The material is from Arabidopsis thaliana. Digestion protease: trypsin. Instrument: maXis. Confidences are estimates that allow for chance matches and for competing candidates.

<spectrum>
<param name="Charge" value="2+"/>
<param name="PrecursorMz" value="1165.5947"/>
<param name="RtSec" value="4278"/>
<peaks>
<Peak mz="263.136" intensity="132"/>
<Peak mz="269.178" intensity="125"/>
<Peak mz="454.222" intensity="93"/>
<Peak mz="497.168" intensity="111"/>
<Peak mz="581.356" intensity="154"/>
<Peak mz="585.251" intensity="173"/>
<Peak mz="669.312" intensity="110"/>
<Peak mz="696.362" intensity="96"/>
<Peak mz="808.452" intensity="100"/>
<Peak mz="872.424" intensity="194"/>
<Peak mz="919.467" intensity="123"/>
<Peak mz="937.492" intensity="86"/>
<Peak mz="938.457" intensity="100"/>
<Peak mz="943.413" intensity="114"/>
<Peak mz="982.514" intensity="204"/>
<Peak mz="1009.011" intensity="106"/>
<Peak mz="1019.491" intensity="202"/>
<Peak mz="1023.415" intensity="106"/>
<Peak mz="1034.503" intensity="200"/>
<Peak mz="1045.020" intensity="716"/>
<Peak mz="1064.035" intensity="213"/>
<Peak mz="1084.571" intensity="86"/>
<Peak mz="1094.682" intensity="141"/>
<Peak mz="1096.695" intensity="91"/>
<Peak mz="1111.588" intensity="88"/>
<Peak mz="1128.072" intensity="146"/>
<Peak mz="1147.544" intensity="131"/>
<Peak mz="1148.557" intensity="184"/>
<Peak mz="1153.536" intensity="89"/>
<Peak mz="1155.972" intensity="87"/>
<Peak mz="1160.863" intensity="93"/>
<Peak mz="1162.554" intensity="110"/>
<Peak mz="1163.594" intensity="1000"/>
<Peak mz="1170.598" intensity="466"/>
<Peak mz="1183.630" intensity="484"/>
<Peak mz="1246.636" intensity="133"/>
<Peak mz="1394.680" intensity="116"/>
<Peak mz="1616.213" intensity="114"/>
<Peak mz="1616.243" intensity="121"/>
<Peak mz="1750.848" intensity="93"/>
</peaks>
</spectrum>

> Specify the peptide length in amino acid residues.
A total of 22 residues.

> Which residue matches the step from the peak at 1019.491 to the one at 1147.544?
The step is 128.053; glutamine (Q) has residue mass 128.059 and matches it.

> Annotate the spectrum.
1045.020 [y19++], 1183.630 [b11], 1064.035 [b19++], 982.514 [b18++], 1019.491 [y10], 872.424 [y9], 1128.072 [b21++], 1147.544 [y11], 808.452 [b8], 1750.848 [y16], 937.492 [b9], 1084.571 [b10]

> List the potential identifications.
AGLPLQDLEFVQFHPTGIYGAG
Confidence: 99%

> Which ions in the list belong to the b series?
b8, b9, b10, b11, b18, b19 and b21.

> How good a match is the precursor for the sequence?
m/z (calc) = 1165.5944; error = +0.2 ppm.